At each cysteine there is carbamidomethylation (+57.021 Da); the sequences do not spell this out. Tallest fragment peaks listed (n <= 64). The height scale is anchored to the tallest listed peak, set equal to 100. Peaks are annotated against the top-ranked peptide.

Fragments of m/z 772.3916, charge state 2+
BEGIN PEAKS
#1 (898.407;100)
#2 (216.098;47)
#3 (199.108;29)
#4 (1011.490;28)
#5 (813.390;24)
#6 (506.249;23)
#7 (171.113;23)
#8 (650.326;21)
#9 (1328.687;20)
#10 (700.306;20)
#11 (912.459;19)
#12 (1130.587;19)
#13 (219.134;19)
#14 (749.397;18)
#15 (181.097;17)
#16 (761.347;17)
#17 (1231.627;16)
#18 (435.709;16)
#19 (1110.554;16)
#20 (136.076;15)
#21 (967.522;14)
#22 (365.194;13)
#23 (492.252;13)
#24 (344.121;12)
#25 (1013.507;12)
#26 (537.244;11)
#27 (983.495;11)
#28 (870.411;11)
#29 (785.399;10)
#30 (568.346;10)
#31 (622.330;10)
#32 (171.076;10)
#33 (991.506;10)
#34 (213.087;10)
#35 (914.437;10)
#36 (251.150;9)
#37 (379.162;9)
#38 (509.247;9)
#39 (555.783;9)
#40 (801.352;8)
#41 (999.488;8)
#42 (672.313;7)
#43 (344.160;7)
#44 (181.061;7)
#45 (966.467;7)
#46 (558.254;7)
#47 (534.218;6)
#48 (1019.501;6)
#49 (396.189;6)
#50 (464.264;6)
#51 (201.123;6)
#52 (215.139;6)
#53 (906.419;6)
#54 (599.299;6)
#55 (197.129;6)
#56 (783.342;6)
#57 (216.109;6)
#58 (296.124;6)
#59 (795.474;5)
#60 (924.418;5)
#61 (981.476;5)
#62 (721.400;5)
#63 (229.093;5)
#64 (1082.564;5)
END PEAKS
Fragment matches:
| m/z | ion |
|---|---|
| 219.134 | y_2 |
| 568.346 | y_5 |
| 795.474 | y_7 |
| 967.522 | y_9 |
| 1130.587 | y_10 |
| 1231.627 | y_11 |
| 1328.687 | y_12 |
| 216.098 | b_2 |
| 201.123 | y_2-H2O |
| 296.124 | b_3-NH3 |
| 396.189 | b_4-H2O |
| 365.194 | internal LNH |
| 464.264 | internal NHLV |
| 534.218 | internal PTYGD |
| 136.076 | immonium Y |
Candidate peptides:
- TNPTYGDLNHLVSL (high, 99%)
Modifications: none | Formula: C68H106N18O23 | Monoisotopic mass: 1542.7678 Da | Error: +0.5 ppm | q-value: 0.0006 | Stretches of unproven order: T1-N2, G6-D7, L8-N9, H10-V12, S13-L14

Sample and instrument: Species of origin: Caenorhabditis elegans. Conditions of this sample: strain: syp-4::ha(ie29); gfp::cosa-1(meIs8); genotype: HA-tagged SYP-4, GFP-tagged COSA-1; material: meiotic nuclei from germline; time: young adult (48 hours after L1); medium: peptone-enriched nematode growth medium with E. coli OP50; treatment: bait: anti-HA antibody (SYP-4::HA); extract: anti-HA immunoprecipitation, in-gel digestion. Digestion: chymotrypsin.